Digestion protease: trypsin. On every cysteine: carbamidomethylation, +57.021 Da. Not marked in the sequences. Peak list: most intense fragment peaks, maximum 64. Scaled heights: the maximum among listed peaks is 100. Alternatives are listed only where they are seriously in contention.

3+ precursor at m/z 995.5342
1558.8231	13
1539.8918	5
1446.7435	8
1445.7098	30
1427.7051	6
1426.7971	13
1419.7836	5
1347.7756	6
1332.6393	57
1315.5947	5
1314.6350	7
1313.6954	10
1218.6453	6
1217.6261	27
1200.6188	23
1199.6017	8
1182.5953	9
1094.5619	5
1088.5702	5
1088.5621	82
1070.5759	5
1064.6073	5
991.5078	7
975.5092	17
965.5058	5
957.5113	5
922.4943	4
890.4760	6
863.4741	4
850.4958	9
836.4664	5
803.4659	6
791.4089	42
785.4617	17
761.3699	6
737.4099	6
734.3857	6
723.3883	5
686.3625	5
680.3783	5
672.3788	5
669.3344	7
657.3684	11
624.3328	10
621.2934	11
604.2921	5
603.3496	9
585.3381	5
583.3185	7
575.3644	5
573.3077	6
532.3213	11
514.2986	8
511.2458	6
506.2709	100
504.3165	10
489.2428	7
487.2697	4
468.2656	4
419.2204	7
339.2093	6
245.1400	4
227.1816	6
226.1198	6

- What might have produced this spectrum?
  LTFGIATVGDPQILLLDEPTVGLDPFSR
Certainty: 0.99

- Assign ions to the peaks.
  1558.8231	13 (y14)
1539.8918	5 (b15)
1446.7435	8 (?)
1445.7098	30 (y13)
1427.7051	6 (y13-H2O)
1426.7971	13 (b14)
1419.7836	5 (?)
1347.7756	6 (?)
1332.6393	57 (y12)
1315.5947	5 (y12-NH3)
1314.6350	7 (y12-H2O)
1313.6954	10 (b13)
1218.6453	6 (y23-NH3^2+)
1217.6261	27 (y11)
1200.6188	23 (b12)
1199.6017	8 (y11-H2O)
1182.5953	9 (b12-H2O)
1094.5619	5 (?)
1088.5702	5 (y10)
1088.5621	82 (?)
1070.5759	5 (y10-H2O)
1064.6073	5 (?)
991.5078	7 (y9)
975.5092	17 (b10)
965.5058	5 (?)
957.5113	5 (b10-H2O)
922.4943	4 (?)
890.4760	6 (y8)
863.4741	4 (?)
850.4958	9 (?)
836.4664	5 (y15^2+)
803.4659	6 (b8)
791.4089	42 (y7)
785.4617	17 (b8-H2O)
761.3699	6 (?)
737.4099	6 (?)
734.3857	6 (y6)
723.3883	5 (?)
686.3625	5 (?)
680.3783	5 (?)
672.3788	5 (?)
669.3344	7 (?)
657.3684	11 (?)
624.3328	10 (?)
621.2934	11 (y5)
604.2921	5 (?)
603.3496	9 (b6)
585.3381	5 (b6-H2O)
583.3185	7 (?)
575.3644	5 (?)
573.3077	6 (?)
532.3213	11 (b5)
514.2986	8 (b5-H2O)
511.2458	6 (?)
506.2709	100 (y4)
504.3165	10 (a5)
489.2428	7 (y4-NH3)
487.2697	4 (?)
468.2656	4 (?)
419.2204	7 (?)
339.2093	6 (?)
245.1400	4 (?)
227.1816	6 (?)
226.1198	6 (int(PQ))

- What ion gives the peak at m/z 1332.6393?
  m/z 1332.6393 = y12; the last 12 residues (DEPTVGLDPFSR), charge 1+.

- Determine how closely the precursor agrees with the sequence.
  With a calculated m/z of 995.5375, the error comes to -3.3 ppm.

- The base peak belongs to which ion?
  m/z 506.2709 is due to y4, that is, the last 4 residues (PFSR), charge 1+.

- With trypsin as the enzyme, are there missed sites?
  None present.